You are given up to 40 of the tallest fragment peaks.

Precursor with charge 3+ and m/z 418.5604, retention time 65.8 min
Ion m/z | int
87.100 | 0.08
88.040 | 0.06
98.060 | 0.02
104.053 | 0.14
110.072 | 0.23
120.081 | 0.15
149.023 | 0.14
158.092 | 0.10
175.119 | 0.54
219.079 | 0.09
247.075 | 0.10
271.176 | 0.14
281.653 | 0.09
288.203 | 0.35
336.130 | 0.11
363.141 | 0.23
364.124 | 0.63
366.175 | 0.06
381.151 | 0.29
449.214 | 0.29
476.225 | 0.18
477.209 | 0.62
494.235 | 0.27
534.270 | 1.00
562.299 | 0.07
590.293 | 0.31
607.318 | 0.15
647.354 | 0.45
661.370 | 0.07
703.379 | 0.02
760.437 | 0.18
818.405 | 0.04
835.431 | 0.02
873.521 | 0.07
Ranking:
- QDHLLLDMLR 99%
Mods: none
Molecular formula: C54H92N16O16S
Calculated monoisotopic mass: 1252.6598 Da
Explained intensity: 86%
Protein: Serine-protein kinase ATM (Atm, Q62388)
Protein positions: 895-904
Fragment matches:
- 88.040: imm. D
- 104.053: imm. M
- 110.072: imm. H
- 158.092: y1-NH3
- 175.119: y1
- 219.079: DM-CO internal
- 247.075: DM internal
- 271.176: y2-NH3
- 288.203: y2
- 363.141: b3-H2O
- 364.124: b3-NH3
- 366.175: DHL internal
- 381.151: b3
- 476.225: b4-H2O
- 477.209: b4-NH3
- 494.235: b4
- 534.270: y4
- 590.293: b5-NH3
- 607.318: b5
- 647.354: y5
- 703.379: b6-NH3
- 760.437: y6
- 818.405: b7-NH3
- 835.431: b7
- 873.521: y7

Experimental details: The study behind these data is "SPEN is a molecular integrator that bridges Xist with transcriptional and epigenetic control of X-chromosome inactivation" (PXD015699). Derived from Mus musculus. Recorded for this sample: material: nuclear extract; extract: GFP-trap immunoprecipitate. The protease here was trypsin. Which instrument and fragmentation? Q Exactive HF-X and HCD.